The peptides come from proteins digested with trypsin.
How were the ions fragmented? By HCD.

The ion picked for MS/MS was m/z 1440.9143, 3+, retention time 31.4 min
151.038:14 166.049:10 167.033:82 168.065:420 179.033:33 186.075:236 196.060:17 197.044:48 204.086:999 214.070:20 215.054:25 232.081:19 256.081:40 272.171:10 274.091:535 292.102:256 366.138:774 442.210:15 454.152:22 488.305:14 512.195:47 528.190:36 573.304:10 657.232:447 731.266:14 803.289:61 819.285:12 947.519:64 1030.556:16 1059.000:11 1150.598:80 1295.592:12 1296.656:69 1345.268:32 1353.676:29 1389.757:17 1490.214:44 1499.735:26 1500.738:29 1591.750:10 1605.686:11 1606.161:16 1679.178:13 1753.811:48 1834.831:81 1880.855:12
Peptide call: N[Glycan:HexNAc6Hex7Fuc1NeuAc3]MTLLVEK with an M+1 precursor, fairly high, 90%
Molecular formula: C170H283N19O106S | Monoisotopic mass: 4318.7059 Da | Explained intensity: 84% | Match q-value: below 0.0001 | Measured neutral mass: 4319.721 Da (M+1 peak) | Order not fixed by the main ion series: N1-L4, V6-K8
Ions assigned:
168.065 HexNAc-2H2O
186.075 HexNAc-H2O
204.086 HexNAc
274.091 NeuAc-H2O
292.102 NeuAc
366.138 HexHexNAc
442.210 b4-H2O
488.305 y4
512.195 HexHexNAcFuc
528.190 Hex2HexNAc
573.304 b5
657.232 HexHexNAcNeuAc
947.519 Y0
1150.598 Y1
1296.656 Y1+Fuc
1353.676 Y2
1499.735 Y2+Fuc
1500.738 Y2+Fuc isotope